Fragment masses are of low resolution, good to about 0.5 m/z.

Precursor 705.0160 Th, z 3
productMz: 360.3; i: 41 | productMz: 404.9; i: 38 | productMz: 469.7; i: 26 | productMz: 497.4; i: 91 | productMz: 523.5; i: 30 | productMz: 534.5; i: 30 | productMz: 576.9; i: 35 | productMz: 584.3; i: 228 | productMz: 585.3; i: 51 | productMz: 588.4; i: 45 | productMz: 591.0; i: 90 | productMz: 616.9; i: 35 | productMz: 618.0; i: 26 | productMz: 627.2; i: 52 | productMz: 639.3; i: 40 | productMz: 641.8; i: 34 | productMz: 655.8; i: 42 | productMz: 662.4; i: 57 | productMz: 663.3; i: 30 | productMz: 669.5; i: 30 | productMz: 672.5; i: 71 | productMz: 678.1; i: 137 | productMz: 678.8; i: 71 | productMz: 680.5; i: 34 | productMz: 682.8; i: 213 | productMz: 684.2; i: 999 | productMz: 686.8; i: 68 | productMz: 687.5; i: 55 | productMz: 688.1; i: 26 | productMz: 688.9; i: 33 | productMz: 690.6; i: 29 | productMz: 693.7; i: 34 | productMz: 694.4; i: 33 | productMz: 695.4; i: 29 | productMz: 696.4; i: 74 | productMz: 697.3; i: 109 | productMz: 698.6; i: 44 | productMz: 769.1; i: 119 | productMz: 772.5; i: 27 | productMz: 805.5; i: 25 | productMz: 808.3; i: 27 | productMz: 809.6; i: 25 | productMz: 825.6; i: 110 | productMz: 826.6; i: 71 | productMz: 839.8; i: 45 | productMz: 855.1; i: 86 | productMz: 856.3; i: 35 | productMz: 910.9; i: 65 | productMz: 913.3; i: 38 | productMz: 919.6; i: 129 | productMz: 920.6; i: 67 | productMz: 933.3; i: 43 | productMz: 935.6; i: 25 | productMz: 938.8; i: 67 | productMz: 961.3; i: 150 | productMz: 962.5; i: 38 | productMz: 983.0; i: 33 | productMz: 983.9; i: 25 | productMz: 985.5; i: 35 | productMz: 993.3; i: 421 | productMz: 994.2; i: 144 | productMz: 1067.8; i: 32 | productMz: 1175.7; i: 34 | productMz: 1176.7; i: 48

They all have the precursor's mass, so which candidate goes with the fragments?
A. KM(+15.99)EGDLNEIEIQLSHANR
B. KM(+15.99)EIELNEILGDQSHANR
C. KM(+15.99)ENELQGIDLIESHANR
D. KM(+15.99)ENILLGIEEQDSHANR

A - KM(+15.99)EGDLNEIEIQLSHANR. Matching b and y ions: 23 for A, 8 for B, 9 for C and 8 for D.

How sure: firm, 99%
Labelled peaks: {"y17++": 993.3, "y5+": 584.3, "b17-H2O++": 961.3, "y16++": 919.6, "y13++": 769.1, "y7+": 825.6, "y6+": 697.3, "y4+": 497.4, "y10++": 591.0, "y15++": 855.1, "y5+ M+1": 585.3, "b10++": 588.4, "y3+": 360.3, "b10+": 1175.7, "y9+": 1067.8, "y9++": 534.5, "b6+": 690.6}